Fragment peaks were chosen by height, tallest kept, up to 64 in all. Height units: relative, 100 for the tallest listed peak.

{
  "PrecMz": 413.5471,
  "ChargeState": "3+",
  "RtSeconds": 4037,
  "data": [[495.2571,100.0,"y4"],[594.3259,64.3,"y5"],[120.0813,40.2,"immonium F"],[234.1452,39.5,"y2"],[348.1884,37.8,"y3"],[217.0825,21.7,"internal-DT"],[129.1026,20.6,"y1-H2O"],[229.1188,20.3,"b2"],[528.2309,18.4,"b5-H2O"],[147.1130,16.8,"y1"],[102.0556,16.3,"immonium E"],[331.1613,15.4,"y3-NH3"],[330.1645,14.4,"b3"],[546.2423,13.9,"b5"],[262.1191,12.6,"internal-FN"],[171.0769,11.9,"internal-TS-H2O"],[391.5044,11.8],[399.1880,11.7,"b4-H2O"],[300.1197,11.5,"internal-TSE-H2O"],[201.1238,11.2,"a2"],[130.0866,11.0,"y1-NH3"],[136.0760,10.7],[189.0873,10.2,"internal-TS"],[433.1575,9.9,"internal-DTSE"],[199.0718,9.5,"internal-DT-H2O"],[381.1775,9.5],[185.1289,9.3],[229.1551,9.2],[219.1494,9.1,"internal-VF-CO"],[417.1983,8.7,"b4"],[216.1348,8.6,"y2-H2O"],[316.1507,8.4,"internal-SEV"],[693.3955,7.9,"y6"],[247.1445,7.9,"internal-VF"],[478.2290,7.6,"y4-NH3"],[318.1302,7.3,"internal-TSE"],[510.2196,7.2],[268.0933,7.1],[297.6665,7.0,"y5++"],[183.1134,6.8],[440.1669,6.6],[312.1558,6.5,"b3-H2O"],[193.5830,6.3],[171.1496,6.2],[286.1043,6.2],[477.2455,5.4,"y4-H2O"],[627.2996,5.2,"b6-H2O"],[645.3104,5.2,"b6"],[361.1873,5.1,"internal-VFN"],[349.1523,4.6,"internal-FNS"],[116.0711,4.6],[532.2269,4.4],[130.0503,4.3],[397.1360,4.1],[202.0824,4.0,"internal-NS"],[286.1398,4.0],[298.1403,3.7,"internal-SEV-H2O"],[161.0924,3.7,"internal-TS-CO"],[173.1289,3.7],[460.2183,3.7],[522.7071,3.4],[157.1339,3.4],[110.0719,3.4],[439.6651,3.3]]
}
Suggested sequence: LDTSEVVFNSK, probability 0.99
Calculated mass: 1237.6190 Da | Mass error: +0.4 ppm | Backbone bonds with an ion: 9 of 10 | From protein: Galectin-7 (LGALS7, P47929) | Stretches of unproven order: L1-D2

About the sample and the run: Species of origin: Homo sapiens. Experimental condition: material: saliva; clinical group: healthy; fraction: 2. The digesting enzyme was trypsin. Fragmentation method: HCD.